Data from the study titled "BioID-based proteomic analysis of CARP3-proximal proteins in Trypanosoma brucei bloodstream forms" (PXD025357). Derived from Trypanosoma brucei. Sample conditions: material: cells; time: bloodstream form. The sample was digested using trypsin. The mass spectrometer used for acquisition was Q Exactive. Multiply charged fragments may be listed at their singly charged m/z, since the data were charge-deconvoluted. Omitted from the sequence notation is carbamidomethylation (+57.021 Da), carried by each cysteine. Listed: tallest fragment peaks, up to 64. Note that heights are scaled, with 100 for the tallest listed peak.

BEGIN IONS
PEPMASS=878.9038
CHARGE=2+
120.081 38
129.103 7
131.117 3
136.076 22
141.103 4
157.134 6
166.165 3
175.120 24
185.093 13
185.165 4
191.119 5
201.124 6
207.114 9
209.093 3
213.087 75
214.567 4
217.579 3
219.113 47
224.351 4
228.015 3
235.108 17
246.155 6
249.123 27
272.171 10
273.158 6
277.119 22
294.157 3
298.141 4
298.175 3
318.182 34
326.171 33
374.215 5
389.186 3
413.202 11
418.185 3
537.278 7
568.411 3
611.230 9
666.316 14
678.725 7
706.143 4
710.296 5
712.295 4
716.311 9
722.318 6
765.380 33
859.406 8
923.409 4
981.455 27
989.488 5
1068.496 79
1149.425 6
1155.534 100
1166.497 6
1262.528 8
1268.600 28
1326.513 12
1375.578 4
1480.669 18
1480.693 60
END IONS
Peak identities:
  120.081 imm(F)
  136.076 imm(Y)
  175.120 y(1)
  185.093 int(PD-CO)
  201.124 int(LS)
  213.087 int(PD)
  246.155 y(2)
  249.123 a(2)
  277.119 b(2)
  326.171 int(PDL)
  374.215 y(3)
  413.202 int(PDLS)
  537.278 y(4)
  666.316 y(5)
  765.380 y(6)
  981.455 y(8)
  1068.496 y(9)
  1155.534 y(10)
  1268.600 y(11)
  1480.693 y(13)
Call: FEPDLSSTDVEYQAR
ID confidence: 99%
Molecular formula: C76H113N19O29 | Calculated monoisotopic mass: 1755.7952 Da | Source protein: Calpain-like cysteine peptidase, putative cysteine peptidase, Clan CA, family C2, putative (TB927.1.2100, Q4GZ11) | Residues: 1116-1130 | Species: Trypanosoma brucei | Measured neutral mass: 1755.793 Da | Stretches of unproven order: F1-E2, P3-D4, T8-D9